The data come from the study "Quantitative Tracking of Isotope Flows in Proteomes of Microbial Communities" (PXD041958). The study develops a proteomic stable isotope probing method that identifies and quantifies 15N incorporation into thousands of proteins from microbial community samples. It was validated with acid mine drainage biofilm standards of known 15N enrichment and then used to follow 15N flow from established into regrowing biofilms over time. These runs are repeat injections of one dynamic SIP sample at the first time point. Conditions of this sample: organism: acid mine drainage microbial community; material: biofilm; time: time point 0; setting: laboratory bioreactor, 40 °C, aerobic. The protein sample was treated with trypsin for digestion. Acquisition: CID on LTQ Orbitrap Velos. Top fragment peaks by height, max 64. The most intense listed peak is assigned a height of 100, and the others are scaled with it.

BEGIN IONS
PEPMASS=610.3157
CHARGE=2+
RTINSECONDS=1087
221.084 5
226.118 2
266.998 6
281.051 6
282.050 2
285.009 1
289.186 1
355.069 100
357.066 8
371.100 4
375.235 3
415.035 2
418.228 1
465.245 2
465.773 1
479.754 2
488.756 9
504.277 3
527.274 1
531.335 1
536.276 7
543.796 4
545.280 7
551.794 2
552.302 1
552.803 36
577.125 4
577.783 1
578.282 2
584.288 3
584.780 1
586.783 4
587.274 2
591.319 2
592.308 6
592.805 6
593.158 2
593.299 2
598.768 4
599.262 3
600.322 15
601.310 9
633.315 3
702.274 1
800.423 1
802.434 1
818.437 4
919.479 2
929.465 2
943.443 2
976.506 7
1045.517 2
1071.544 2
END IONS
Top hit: DKGTGKEQ(+0.98)SIR
P(correct): 0.98
Mods: deamidation on Q8
Precursor error: -2.9 ppm
Share of listed intensity explained: 28%
Backbone bonds with an ion: 8 of 10
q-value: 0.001
Identified fragments:
m/z 375.235: y(3)
m/z 504.277: y(4)
m/z 633.315: y(5)
m/z 818.437: y(7)
m/z 919.479: y(8)
m/z 976.506: y(9)
m/z 488.756: y(9)²⁺
m/z 552.803: y(10)²⁺
m/z 1045.517: b(10)
m/z 800.423: y(7)-H2O
m/z 479.754: y(9)-H2O²⁺
m/z 543.796: y(10)-H2O²⁺
m/z 226.118: b(2)-H2O
m/z 601.310: parent-H2O²⁺